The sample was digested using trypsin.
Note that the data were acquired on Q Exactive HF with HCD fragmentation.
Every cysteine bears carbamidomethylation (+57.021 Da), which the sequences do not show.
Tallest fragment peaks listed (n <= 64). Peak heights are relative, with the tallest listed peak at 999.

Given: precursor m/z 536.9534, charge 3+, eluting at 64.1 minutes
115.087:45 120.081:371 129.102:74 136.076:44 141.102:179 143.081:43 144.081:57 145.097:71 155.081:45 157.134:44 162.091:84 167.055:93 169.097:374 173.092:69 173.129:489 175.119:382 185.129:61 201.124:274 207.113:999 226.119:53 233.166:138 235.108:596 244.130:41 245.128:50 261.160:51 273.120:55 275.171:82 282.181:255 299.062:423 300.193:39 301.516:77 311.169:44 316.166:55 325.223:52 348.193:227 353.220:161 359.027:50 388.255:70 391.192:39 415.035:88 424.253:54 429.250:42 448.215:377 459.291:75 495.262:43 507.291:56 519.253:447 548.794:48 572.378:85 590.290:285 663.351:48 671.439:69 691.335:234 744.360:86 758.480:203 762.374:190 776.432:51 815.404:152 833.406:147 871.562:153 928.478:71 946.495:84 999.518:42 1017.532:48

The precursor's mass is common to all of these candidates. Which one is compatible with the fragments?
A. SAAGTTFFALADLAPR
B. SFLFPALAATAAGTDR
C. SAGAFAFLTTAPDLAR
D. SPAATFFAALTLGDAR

Select B (SFLFPALAATAAGTDR). Compare the matched b and y ions: 1 for A, 15 for B, 1 for C and 1 for D.

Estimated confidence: 0.99
Annotation: y1 = 175.119 | y3 = 391.192 | y4 = 448.215 | y5 = 519.253 | y6 = 590.290 | y7 = 691.335 | y8 = 762.374 | y9 = 833.406 | y10 = 946.495 | y11 = 1017.532 | b2 = 235.108 | b3 = 348.193 | b4 = 495.262 | b6 = 663.351 | b7 = 776.432 | y2-17 = 273.120 | y8-18 = 744.360 | y9-18 = 815.404 | y10-18 = 928.478 | y11-18 = 999.518 | y12-18^2 = 548.794 | a2 = 207.113 | internal AA-28 = 115.087 | internal PA-28 = 141.102 | internal AA = 143.081 | internal AT-28 = 145.097 | internal AT-18 = 155.081 | internal AL-28 = 157.134 | internal PA = 169.097 | internal AT = 173.092 | internal AL = 185.129 | internal AAT-18 = 226.119 | internal FL-28 = 233.166 | internal AAT = 244.130 | internal FP = 245.128 | internal FL = 261.160 | internal PAL = 282.181 | internal FPA = 316.166 | internal PALA = 353.220 | internal PALAA = 424.253 | internal LFPA = 429.250 | imm F = 120.081
Another precursor seems to contribute: SLLSVLALGAK (2+), giving b2 = 201.124 | y3 = 275.171 | y4 = 388.255 | y5 = 459.291 | y6 = 572.378 | y8 = 758.480 | y9 = 871.562